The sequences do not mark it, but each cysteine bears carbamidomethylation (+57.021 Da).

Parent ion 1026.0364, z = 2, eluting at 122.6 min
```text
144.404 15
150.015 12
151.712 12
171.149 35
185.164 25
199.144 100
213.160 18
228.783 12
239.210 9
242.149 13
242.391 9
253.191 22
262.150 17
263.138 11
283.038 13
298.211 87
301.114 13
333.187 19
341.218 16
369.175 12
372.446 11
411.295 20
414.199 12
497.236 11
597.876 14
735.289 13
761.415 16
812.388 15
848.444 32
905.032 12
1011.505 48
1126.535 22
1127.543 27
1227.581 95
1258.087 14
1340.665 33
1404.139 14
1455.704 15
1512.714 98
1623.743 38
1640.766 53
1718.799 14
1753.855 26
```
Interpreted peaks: a2 = 171.149 | internal-VI-CO = 185.164 | b2 = 199.144 | internal-VI = 213.160 | internal-IQ = 242.149 | y2 = 262.150 | b3 = 298.211 | internal-QGD = 301.114 | y3 = 333.187 | internal-VIQ = 341.218 | b4 = 411.295 | internal-IQGD = 414.199 | y7 = 761.415 | y8 = 848.444 | y9 = 1011.505 | y10 = 1126.535 | y10 13C = 1127.543 | y11 = 1227.581 | y12 = 1340.665 | y13 = 1455.704 | y14 = 1512.714 | y15-NH3 = 1623.743 | y15 = 1640.766 | y16 = 1753.855
Likeliest peptide: VVVIQGDITDYSSVLEASR
How sure: near certain, 99%
Modifications: none; Elemental formula: C89H147N23O32; Monoisotopic mass: 2050.0582 Da; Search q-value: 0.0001; From protein: Hydroxy-delta-5-steroid dehydrogenase, 3 beta- and steroid delta-isomerase (HSD3B7, A0A671Y9V7); Taxon: Sparus aurata; Observed mass: 2050.058 Da; Residues the ladder does not order: S13-E16, S18-R19

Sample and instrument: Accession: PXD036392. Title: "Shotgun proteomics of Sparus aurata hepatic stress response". The material is from Sparus aurata. The sample: material: liver; trial: overcrowding; time: 54 days. The digestion used trypsin. The instrument used was Q Exactive.